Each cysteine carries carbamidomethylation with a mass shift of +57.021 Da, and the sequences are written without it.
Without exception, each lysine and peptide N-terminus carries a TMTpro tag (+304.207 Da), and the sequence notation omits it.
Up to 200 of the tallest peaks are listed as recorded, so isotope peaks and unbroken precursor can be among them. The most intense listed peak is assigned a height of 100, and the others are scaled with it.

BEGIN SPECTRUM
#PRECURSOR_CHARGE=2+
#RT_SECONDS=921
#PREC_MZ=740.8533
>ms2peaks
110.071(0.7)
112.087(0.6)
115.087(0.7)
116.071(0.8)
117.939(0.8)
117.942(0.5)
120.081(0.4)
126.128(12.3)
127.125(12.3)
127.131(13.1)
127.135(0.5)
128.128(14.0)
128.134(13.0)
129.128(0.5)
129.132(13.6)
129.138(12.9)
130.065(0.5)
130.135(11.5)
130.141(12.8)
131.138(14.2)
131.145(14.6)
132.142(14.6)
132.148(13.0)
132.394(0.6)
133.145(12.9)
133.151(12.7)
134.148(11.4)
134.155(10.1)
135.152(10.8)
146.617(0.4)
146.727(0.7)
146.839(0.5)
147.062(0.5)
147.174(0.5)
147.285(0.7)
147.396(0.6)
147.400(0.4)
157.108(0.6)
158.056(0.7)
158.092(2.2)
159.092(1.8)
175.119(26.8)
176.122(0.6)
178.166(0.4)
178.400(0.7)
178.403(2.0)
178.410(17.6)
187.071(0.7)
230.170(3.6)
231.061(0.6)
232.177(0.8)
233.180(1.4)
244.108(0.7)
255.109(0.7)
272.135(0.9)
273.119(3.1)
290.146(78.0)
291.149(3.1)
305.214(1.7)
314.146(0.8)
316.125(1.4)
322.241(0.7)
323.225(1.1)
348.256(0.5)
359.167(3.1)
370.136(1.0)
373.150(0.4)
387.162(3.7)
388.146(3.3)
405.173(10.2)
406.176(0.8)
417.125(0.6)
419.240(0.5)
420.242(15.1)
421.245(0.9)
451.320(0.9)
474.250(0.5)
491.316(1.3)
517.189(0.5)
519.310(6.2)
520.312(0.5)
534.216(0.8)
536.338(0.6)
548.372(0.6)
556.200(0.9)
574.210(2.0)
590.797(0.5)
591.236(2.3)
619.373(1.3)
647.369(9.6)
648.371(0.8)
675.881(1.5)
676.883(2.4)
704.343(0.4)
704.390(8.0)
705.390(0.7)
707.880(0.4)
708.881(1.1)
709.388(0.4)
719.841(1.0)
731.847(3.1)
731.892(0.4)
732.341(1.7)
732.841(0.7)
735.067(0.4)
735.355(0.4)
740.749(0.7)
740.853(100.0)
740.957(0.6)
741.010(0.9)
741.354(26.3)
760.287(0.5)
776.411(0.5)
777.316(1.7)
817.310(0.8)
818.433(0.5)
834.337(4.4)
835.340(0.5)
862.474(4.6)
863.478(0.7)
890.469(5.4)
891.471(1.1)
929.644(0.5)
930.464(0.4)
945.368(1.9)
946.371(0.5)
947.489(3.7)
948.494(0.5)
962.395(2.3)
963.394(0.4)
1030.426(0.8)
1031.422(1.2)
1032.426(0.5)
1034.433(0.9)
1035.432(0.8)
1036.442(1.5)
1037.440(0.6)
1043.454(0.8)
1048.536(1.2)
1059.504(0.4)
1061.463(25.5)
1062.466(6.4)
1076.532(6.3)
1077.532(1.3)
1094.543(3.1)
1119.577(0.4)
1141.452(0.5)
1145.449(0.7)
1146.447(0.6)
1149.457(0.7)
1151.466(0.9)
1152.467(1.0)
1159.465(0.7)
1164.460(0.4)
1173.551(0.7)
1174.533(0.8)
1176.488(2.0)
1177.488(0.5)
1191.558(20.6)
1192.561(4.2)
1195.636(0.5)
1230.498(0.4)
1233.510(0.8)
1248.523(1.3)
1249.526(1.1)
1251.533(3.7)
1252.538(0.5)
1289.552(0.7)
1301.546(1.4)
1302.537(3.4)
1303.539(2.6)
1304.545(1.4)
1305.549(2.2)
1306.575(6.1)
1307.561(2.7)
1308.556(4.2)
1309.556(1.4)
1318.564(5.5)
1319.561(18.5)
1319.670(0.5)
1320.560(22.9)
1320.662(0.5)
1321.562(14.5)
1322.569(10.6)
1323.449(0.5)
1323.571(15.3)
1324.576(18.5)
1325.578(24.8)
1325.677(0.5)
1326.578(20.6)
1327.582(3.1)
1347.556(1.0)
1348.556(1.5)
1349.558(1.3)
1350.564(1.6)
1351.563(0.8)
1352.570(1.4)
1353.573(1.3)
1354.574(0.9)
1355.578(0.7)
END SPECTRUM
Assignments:
175.119  y1 +R
290.146  y2 +D
405.173  y3 +N[Deamidated]
534.216  y4 +E
591.236  y5 +G
777.316  y6 +W
834.337  y7 +G
962.395  y8 +Q
1061.463  y9 +V
420.242  b1 +D
519.310  b2 +V
647.369  b3 +Q
704.390  b4 +G
890.469  b5 +W
947.489  b6 +G
1076.532  b7 +E
1191.558  b8 +N[Deamidated]
1306.575  b9 +D
157.108  y1-H2O
158.092  y1-NH3
272.135  y2-H2O
273.119  y2-NH3
387.162  y3-H2O
388.146  y3-NH3
517.189  y4-NH3
574.210  y5-NH3
760.287  y6-NH3
817.310  y7-NH3
945.368  y8-NH3
1043.454  y9-H2O
930.464  b6-NH3
1059.504  b7-NH3
1173.551  b8-H2O
1174.533  b8-NH3
1289.552  b9-NH3
491.316  a2
619.373  a3
862.474  a5
1048.536  a7
731.847  p-H2O^2+
740.853  p^2+
187.071  internal-GE
231.061  internal-N[Deamidated]D
244.108  internal-GW
373.150  internal-WGE
417.125  internal-GEN[Deamidated]D
112.087  imm. R-NH3
159.092  imm. W
305.214  intact tag
126.128  reporter
127.125  reporter
127.131  reporter
127.135  reporter
128.128  reporter
128.134  reporter
129.128  reporter
129.132  reporter
129.138  reporter
130.135  reporter
130.141  reporter
131.138  reporter
131.145  reporter
132.142  reporter
132.148  reporter
133.145  reporter
133.151  reporter
134.148  reporter
134.155  reporter
135.152  reporter
176.122  y1 isotope
291.149  y2 isotope
406.176  y3 isotope
421.245  b1 isotope
520.312  b2 isotope
648.371  b3 isotope
705.390  b4 isotope
741.354  p^2+ isotope
835.340  y7 isotope
863.478  a5 isotope
891.471  b5 isotope
946.371  y8-NH3 isotope
948.494  b6 isotope
963.394  y8 isotope
1062.466  y9 isotope
1077.532  b7 isotope
1192.561  b8 isotope
Match: DVQGWGEN[Deamidated]DR
Est. probability: 99%
Error: +0.4 ppm
Explained intensity: 70%
Precursor neutral mass: 1479.692 Da
Order not shown by the fragments: none

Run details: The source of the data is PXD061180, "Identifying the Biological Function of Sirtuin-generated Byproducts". Sample origin: Homo sapiens. Sample details: strain: HCT116; material: cell lysate; extract: soluble fraction after 48-58 °C heat gradient; multiplexed treatments: water control, O-acetyl-ADP-ribose, ADP-ribose, nicotinamide, NAD, AMP (1 mM each). Digestion was done with trypsin. For these measurements the instrument was Orbitrap Fusion Lumos and fragmentation was done by HCD.